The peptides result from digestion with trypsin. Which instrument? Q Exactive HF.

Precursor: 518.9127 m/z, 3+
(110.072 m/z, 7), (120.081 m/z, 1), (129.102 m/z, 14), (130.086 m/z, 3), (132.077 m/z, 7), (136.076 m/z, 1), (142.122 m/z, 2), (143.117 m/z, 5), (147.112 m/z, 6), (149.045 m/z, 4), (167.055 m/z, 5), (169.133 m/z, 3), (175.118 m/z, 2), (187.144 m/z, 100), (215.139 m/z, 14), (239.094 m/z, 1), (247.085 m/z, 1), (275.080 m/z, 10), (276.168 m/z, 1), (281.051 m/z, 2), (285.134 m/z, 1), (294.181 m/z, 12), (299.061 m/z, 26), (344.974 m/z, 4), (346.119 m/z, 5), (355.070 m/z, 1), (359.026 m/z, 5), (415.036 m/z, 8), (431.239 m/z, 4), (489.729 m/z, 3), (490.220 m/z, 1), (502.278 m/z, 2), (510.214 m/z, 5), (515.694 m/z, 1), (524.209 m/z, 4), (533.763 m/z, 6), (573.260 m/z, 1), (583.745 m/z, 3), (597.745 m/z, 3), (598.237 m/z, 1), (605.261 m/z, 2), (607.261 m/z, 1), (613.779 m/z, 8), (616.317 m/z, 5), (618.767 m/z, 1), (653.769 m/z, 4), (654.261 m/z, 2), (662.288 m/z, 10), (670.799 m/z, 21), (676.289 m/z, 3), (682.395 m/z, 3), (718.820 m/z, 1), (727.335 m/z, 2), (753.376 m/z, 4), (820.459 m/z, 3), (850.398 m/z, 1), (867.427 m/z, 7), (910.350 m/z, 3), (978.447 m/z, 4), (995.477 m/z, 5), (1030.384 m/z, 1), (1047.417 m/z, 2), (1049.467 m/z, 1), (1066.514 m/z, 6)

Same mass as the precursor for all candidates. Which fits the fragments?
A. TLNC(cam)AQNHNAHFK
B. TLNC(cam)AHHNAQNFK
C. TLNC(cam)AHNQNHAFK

Selected: A, TLNC(cam)AQNHNAHFK. A count of matched b and y ions gives 14 for A, 9 for B and 11 for C.

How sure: 0.99
Fragment ions:
110.07,Imm-H
120.08,Imm-F
129.10,y(1)-H2O
130.09,y(1)-NH3
147.11,y(1)
187.14,a(2)
215.14,b(2)
247.09,NC(cam)-CO internal
275.08,NC(cam) internal
276.17,y(2)-H2O
285.13,HF internal
294.18,y(2)
346.12,NC(cam)A internal
431.24,y(3)
489.73,y(8)-NH3^2
502.28,y(4)
533.76,y(9)^2
605.26,y(10)-NH3^2
613.78,y(10)^2
616.32,y(5)
662.29,y(11)-NH3^2
670.80,y(11)^2
718.82,y(12)-NH3^2
727.34,y(12)^2
753.38,y(6)
850.40,y(7)-NH3
867.43,y(7)
978.45,y(8)-NH3
995.48,y(8)
1066.51,y(9)